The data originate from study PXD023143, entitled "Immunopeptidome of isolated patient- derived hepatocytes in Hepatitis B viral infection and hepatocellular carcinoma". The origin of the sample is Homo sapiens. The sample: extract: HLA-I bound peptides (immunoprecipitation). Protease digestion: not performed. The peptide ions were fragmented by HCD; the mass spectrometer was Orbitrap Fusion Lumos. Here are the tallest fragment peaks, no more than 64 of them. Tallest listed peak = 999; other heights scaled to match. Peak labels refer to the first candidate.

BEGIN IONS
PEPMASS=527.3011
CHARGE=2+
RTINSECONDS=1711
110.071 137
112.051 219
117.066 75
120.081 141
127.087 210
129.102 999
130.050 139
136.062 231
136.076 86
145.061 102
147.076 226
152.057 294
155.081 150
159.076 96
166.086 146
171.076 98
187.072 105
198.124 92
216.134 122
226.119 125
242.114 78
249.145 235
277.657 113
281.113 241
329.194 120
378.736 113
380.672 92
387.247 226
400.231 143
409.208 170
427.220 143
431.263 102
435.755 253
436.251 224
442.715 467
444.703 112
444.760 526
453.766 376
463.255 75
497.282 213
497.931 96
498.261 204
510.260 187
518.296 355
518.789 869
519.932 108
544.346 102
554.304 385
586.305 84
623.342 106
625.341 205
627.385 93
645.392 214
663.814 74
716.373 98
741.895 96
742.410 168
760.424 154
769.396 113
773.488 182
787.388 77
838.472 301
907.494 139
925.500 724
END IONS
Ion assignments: 120.081 immonium F; 166.086 y1; 198.124 b2-H2O; 216.134 b2; 281.113 y2; 378.736 b7-NH3 2+; 387.247 b7 2+; 409.208 y3; 431.263 b4; 435.755 b8-H2O 2+; 436.251 b8-NH3 2+; 444.760 b8 2+; 463.255 y8 2+; 510.260 y4; 518.296 prec-H2O 2+; 518.789 prec-NH3 2+; 544.346 b5; 623.342 y5; 627.385 b6-H2O; 645.392 b6; 773.488 b7; 838.472 y7; 907.494 y8-H2O; 925.500 y8
Top candidate: KSSKLTKDF
P(correct): 0.99
Molecular formula: C47H80N12O15
Calculated monoisotopic mass: 1052.5866 Da
Precursor mass error: +1.0 ppm
Matched intensity: 44%
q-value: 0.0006
Species: Homo sapiens
Order not fixed by the main ion series: S3-K4